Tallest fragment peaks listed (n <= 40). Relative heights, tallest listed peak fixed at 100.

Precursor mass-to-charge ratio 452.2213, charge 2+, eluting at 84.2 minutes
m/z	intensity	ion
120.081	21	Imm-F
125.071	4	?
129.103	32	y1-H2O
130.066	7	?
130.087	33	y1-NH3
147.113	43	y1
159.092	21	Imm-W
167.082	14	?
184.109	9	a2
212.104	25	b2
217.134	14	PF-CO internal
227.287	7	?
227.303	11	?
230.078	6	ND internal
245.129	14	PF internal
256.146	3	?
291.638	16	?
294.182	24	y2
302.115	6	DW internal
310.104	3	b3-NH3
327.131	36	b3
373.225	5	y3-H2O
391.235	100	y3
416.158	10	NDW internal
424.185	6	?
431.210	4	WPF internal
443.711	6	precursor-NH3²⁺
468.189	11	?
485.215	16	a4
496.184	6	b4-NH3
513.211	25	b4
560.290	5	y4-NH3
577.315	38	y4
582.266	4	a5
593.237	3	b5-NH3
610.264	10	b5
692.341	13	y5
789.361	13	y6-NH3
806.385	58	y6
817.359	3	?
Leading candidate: PNDWPFK
Confidence: very strong
Lower-ranked matches: none
Mods: none
Elemental formula: C44H58N10O11
Calculated mass: 902.4287 Da
Error: -0.7 ppm
Matched intensity: 88%
Backbone bonds with an ion: 6 of 6
Specificity: one end was not made by the enzyme

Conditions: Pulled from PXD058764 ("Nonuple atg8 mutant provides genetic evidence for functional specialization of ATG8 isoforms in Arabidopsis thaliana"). Species sampled: Arabidopsis thaliana. Experimental condition: strain: Col-0; material: seedlings, 7-day-old; extract: streptavidin pull-down of biotinylated proteins, on-bead trypsin digest. Peptides were generated by digestion with trypsin. Setup: Orbitrap Exploris 480, HCD.